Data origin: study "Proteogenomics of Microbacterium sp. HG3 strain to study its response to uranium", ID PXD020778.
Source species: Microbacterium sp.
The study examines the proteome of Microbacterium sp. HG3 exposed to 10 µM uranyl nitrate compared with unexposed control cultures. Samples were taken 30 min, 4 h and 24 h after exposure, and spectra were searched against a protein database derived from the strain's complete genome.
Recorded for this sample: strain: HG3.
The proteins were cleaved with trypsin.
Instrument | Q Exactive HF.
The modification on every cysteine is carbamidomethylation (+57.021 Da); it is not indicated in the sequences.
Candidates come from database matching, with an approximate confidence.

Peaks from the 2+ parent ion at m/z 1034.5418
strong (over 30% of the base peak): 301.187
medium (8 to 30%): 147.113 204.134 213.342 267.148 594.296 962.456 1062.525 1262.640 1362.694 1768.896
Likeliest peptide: FFADLIVAQSDDAFKVPGK - high, 90%
Modified residues: none; Formula: C97H146N22O28; Theoretical neutral mass: 2067.0677 Da; Mass error: +0.7 ppm; Matched intensity: 72%; Cleavages seen: 5 of 18; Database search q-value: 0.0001; Source protein: 5-carboxymethyl-2-hydroxymuconate semialdehyde dehydrogenase (hpaE, A0AAJ6ASF2); Neutral mass: 2067.069 Da
Ions assigned:
mz,ion
147.113,y1
204.134,y2
267.148,a2
301.187,y3
594.296,b5
1262.640,y12